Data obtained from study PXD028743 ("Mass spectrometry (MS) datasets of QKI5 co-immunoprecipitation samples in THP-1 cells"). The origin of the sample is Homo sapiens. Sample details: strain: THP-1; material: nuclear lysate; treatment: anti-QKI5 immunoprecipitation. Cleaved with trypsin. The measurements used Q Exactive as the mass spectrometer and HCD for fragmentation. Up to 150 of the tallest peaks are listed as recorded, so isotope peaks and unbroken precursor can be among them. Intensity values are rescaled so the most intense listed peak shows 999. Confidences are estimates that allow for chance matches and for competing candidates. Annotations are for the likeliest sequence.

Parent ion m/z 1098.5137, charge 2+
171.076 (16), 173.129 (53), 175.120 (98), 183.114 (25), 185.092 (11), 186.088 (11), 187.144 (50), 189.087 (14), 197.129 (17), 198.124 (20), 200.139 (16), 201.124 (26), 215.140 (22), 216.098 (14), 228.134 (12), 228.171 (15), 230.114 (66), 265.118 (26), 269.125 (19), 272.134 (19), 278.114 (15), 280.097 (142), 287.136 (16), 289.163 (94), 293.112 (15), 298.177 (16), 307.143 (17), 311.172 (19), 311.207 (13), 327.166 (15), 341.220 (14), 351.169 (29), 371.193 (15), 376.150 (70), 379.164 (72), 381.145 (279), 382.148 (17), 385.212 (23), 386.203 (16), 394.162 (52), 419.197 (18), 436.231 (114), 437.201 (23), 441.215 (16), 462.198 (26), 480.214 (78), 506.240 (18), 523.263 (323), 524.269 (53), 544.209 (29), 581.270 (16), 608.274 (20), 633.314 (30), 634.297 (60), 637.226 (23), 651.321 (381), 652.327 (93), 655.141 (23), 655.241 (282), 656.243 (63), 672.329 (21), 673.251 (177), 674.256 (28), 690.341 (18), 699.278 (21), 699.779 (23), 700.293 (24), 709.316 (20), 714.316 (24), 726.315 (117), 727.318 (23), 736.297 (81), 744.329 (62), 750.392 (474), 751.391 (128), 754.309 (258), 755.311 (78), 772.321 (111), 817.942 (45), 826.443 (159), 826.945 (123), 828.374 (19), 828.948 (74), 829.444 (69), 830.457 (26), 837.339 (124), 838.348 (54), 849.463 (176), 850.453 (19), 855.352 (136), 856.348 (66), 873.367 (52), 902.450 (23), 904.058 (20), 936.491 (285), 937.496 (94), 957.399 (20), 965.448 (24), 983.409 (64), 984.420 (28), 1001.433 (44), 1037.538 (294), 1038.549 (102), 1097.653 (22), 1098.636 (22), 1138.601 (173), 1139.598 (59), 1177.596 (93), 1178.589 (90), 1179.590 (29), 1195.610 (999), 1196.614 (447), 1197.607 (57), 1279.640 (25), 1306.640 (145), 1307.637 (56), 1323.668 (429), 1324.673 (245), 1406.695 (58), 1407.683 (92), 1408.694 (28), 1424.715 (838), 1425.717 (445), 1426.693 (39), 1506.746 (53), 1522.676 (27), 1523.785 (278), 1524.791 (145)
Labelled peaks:
y1: 175.120
y2: 289.163
y3: 436.231
y4: 523.263
y5: 651.321
y6: 750.392
y7: 849.463
y8: 936.491
y9: 1037.538
y11: 1195.610
y12: 1323.668
y13: 1424.715
y14: 1523.785
y15²⁺: 826.443
b2: 293.112
b3: 394.162
b5: 673.251
b6: 772.321
b7: 873.367
b8: 1001.433
y2-NH3: 272.134
y4-NH3: 506.240
y5-H2O: 633.314
y5-NH3: 634.297
y11-H2O: 1177.596
y12-NH3: 1306.640
y13-H2O: 1406.695
y13-NH3: 1407.683
y14-NH3: 1506.746
b3-H2O: 376.150
b5-H2O: 655.241
b6-H2O: 754.309
b7-H2O: 855.352
b8-H2O: 983.409
a2: 265.118
a6: 744.329
internal TS-H2O: 171.076
internal VT-CO: 173.129
internal VT-H2O: 183.114
internal QG: 186.088
internal TS: 189.087
internal VQ-CO: 200.139
internal VT: 201.124
internal QS: 216.098
internal VQ: 228.134
internal KV: 228.171
internal TQ: 230.114
internal TQG-H2O: 269.125
internal C[Trioxidation]K: 280.097
internal TQG: 287.136
internal C[Trioxidation]KV: 379.164
internal TC[Trioxidation]K: 381.145
internal VTQG: 386.203
internal TC[Trioxidation]KV: 480.214
internal YTC[Trioxidation]K: 544.209
internal TC[Trioxidation]K isotope: 382.148
y4 isotope: 524.269
y5 isotope: 652.327
b5-H2O isotope: 656.243
b5 isotope: 674.256
y6 isotope: 751.391
b6-H2O isotope: 755.311
y15²⁺ isotope: 826.945
b7-H2O isotope: 856.348
y8 isotope: 937.496
b8-H2O isotope: 984.420
y9 isotope: 1038.549
y11-H2O isotope: 1178.589
y11-H2O 2nd isotope: 1179.590
y11 isotope: 1196.614
y11 2nd isotope: 1197.607
y12-NH3 isotope: 1307.637
y12 isotope: 1324.673
y13-NH3 isotope: 1408.694
y13 isotope: 1425.717
y14 isotope: 1524.791
Suggested sequence: EYTC[Trioxidation]KVTQGTTSVVQSFNR
Posterior probability: 65%
Close rivals: anything else (confidence 35%)